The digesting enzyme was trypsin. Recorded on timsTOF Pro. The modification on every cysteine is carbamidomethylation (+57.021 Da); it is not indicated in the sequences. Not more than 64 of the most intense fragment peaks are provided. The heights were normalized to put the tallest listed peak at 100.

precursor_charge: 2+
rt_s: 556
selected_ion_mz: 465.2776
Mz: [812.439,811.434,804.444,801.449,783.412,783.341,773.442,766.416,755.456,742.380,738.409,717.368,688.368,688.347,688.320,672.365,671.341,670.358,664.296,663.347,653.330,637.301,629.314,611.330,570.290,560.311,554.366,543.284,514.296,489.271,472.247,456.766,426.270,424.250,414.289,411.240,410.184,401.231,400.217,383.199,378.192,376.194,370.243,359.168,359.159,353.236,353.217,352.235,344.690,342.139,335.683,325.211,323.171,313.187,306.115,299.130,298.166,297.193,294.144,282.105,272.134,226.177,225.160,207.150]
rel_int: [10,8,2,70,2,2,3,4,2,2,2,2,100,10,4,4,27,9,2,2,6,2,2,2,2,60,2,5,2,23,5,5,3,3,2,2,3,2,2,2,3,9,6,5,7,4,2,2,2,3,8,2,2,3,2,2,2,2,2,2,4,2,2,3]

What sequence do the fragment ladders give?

The neutral mass of the precursor (m/z 465.2776, 2+) is 928.541 Da.

From the C-terminus, the y series, with water plus one proton (19.018) as its origin:
y? 376.194: +357.176 = a gap, left open
y? 489.271: +113.077 = L/I
y? 560.311: +71.040 = A
y? 688.368: +128.057 = Q
y? 801.449: +113.081 = L/I
MH+ exceeds the last y ion by 128.10, corresponding to K

Start at 1.007 (a proton) and follow the b series from the N-terminus:
b? 370.243: +369.236 = a gap, left open
b? 554.366: +184.123 = maybe A + L/I; order not shown
Last b ion to MH+ minus water: 357.17 = a gap, left open

What the steps support is KLQAL[357.176]; they leave the rest open. Leu and Ile weigh the same, so both are written L.

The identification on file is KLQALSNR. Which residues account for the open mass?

Gap 357.176 -> SNR (357.176)
Total: 928.545 Da calculated, 928.541 Da from the precursor.

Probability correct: 99%
Fragment annotation: 376.194 = y3, 489.271 = y4, 560.311 = y5, 688.368 = y6, 344.690 = y6^2+, 801.449 = y7, 401.231 = y7^2+, 370.243 = b3, 554.366 = b5, 272.134 = y2-NH3, 359.168 = y3-NH3, 472.247 = y4-NH3, 543.284 = y5-NH3, 670.358 = y6-H2O, 671.341 = y6-NH3, 335.683 = y6-H2O^2+, 225.160 = b2-NH3, 352.235 = b3-H2O, 353.217 = b3-NH3, 424.250 = b4-NH3, 738.409 = b7-NH3, 456.766 = prec-NH3^2+, 313.187 = int. LQA, 400.217 = int. QALS, 426.270 = int. LQAL